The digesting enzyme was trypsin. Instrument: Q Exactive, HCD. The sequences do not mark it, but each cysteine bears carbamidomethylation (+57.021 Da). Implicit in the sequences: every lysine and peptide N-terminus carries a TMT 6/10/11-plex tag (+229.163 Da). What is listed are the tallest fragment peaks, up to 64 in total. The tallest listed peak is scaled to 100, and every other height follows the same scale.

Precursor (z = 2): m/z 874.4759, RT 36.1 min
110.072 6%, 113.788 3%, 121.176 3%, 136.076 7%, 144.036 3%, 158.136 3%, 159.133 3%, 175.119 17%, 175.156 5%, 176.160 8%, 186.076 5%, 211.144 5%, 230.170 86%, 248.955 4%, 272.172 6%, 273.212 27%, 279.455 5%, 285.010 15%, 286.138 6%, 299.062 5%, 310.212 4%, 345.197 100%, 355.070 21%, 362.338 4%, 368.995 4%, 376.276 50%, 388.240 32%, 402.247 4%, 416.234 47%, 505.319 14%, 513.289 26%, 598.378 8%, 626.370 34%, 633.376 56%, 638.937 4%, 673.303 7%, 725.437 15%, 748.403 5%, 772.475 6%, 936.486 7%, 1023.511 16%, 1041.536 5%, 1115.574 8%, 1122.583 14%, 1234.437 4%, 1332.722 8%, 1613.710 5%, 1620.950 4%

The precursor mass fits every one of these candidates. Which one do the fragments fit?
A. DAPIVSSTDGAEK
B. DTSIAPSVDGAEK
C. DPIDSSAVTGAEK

A fits best. Count of matched b and y ions: 14 for A, 6 for B and 5 for C.

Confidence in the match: 99%
Explained peaks: 376.276 [y1], 505.319 [y2], 633.376 [y4], 748.403 [y5], 936.486 [y7], 1023.511 [y8], 1122.583 [y9], 1332.722 [y11], 345.197 [b1], 416.234 [b2], 513.289 [b3], 626.370 [b4], 725.437 [b5], 1115.574 [b9], 388.240 [a2], 598.378 [a4], 211.144 [PI internal], 310.212 [PIV internal], 230.170 [whole tag]